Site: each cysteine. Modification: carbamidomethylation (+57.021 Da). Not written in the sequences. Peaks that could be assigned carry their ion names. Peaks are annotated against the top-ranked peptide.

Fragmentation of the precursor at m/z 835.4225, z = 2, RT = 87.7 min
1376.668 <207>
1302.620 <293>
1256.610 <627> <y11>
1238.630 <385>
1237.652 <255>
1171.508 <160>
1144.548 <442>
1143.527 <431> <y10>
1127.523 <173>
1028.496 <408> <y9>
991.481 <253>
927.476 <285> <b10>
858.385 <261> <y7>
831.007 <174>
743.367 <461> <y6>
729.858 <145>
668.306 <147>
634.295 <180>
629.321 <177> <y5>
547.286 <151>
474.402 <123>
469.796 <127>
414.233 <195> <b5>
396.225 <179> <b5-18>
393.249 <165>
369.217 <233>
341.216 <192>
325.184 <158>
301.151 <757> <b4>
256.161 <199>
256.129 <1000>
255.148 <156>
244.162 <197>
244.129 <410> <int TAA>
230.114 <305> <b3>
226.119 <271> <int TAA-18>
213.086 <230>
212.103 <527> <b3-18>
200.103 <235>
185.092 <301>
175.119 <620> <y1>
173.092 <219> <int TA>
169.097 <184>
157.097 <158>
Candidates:
#1 GTAAIIDGIDNPELDR, 99%
Elemental formula: C70H116N20O27
Share of listed intensity explained: 48%
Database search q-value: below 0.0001
Neutral mass: 1668.830 Da
Residues whose order the peaks leave open: G1-A3, G8-I9, P12-D15

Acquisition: The sample is from Cupriavidus metallidurans CH34. The sample: medium: Tris-buffered mineral salt medium with sodium gluconate. The sample was digested using trypsin. MS instrument: Orbitrap Exploris 480 | fragmentation: HCD.